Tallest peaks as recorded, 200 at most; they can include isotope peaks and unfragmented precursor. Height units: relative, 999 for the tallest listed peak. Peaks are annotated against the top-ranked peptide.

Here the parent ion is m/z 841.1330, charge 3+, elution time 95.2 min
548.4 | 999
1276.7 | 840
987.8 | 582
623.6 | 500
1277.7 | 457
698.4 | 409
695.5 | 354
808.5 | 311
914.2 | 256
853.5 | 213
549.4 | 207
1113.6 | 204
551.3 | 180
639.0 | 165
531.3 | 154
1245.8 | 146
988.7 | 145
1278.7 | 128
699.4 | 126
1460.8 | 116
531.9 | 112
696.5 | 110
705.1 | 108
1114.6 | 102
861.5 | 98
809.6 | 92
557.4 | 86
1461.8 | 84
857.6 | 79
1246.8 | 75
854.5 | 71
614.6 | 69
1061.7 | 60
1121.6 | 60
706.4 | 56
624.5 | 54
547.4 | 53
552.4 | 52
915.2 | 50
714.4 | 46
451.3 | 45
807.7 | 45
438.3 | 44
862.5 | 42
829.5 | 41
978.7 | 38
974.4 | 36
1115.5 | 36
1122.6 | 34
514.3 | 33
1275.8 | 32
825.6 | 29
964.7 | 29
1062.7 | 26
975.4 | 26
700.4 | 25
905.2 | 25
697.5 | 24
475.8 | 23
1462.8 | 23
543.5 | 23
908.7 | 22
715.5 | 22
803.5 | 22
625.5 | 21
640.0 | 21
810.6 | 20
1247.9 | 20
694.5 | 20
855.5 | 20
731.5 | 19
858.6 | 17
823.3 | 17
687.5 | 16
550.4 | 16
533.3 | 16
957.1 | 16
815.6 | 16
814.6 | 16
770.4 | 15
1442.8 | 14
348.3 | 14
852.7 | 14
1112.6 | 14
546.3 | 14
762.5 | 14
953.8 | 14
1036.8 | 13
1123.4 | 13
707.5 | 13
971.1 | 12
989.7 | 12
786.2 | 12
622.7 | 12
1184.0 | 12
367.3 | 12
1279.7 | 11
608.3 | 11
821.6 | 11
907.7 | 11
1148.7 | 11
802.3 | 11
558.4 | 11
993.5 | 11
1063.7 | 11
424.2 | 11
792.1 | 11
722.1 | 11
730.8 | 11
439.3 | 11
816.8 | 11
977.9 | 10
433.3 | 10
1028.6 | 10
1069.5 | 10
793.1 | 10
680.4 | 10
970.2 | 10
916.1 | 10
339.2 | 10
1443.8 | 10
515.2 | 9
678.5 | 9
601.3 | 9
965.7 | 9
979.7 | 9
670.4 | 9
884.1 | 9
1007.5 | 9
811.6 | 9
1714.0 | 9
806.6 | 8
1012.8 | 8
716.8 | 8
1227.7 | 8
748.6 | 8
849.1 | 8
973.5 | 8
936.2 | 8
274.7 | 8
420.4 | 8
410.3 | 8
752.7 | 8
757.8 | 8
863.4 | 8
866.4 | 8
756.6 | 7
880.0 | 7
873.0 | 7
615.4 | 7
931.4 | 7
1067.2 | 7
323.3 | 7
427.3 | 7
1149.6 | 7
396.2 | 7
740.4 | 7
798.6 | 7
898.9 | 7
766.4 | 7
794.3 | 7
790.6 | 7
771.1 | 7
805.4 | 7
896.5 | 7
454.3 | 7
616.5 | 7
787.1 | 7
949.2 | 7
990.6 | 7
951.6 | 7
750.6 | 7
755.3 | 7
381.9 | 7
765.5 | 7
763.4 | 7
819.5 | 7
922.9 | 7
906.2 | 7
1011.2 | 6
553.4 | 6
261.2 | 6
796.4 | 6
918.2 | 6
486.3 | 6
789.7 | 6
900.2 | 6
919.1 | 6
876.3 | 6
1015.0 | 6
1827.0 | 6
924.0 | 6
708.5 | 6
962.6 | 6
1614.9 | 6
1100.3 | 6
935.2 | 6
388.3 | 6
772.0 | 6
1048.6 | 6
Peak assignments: 451.3 is y1; 548.4 is y2; 695.5 is y3; 808.5 is y4; 964.7 is y6; 1061.7 is y7; 1245.8 is y9; 623.6 is y9++; 705.1 is y10++; 908.7 is y13++; 706.4 is b3; 853.5 is b4; 1113.6 is b6; 557.4 is b6++; 1276.7 is b7; 639.0 is b7++; 1460.8 is b9; 857.6 is b12++; 914.2 is b13++; 987.8 is b14++; 614.6 is y9-H2O++; 905.2 is b13-H2O++; 978.7 is b14-H2O++; 531.3 is y7++ or y2-NH3; 549.4 is y2 M+1; 696.5 is y3 M+1; 707.5 is b3 M+1; 809.6 is y4 M+1; 854.5 is b4 M+1; 965.7 is y6 M+1; 1062.7 is y7 M+1; 1114.6 is b6 M+1; 1246.8 is y9 M+1; 1277.7 is b7 M+1; 1461.8 is b9 M+1
Rank 1: [+304.2071]-QLC[+57.0215]FPYYPSPGVLFPK[+304.2071] (high)
Chemical formula: C110[13C]14H183N21[15N]4O28S; Calculated monoisotopic mass: 2520.3736 Da; Precursor mass error: +1.4 ppm; Share of listed intensity explained: 67%; Bond coverage: 10 of 15; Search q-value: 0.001; Protein match: Heterochromatin protein 1-binding protein 3 (HP1BP3, Q5SSJ5); Measured neutral mass: 2520.377 Da; Residues the ladder does not order: Q1-C3, P5-Y6, P8-S9, G11-V12

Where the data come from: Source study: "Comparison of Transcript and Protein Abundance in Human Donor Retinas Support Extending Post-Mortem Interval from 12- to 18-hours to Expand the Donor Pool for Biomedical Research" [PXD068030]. Biological source: Homo sapiens. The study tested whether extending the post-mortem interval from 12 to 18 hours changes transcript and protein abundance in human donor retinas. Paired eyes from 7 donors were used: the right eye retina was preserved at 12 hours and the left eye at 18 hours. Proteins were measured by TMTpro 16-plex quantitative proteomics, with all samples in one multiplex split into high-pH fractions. Experimental condition: material: retina (macular punch inferior to fovea); mixed in multiplex: post-mortem interval 12 h and 18 h, 7 donors; fraction: high pH fraction 40% acetonitrile. For digestion, trypsin was used. Instrument: Orbitrap Eclipse; fragmentation: CID. MS2 resolution: low (0.5 m/z tolerance).